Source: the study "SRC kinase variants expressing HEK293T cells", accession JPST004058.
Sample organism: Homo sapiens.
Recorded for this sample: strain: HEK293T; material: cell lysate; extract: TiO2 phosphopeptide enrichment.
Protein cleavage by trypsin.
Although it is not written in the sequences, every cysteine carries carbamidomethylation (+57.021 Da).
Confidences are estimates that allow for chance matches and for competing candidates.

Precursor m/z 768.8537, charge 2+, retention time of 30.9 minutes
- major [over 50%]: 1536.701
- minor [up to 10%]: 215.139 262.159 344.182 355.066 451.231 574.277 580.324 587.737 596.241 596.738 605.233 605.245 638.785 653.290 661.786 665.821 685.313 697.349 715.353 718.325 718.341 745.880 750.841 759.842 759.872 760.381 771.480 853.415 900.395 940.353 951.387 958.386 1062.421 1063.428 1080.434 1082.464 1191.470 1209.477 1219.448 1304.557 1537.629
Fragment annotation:
b2: 215.139
y8-H2O++: 596.241
y8-NH3++: 596.738
y8++: 605.245
y9++: 661.786
b6-H2O: 697.349
b6: 715.353
y10++: 718.325
prec-H2O++: 759.842
b7-H2O: 940.353
y6: 951.387
b7: 958.386
y7-H2O: 1062.421
y7-NH3: 1063.428
y7: 1080.434
y8-H2O: 1191.470
y8: 1209.477
y9-H2O: 1304.557
prec: 1536.701
Best hit: TLLEEEY(ph)FREK (99%)
Modifications: phosphorylation on Y7; Molecular formula: C66H102N15O25P; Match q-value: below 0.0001; Species: Homo sapiens; Precursor neutral mass: 1535.693 Da; Residues whose order the peaks leave open: F8-K11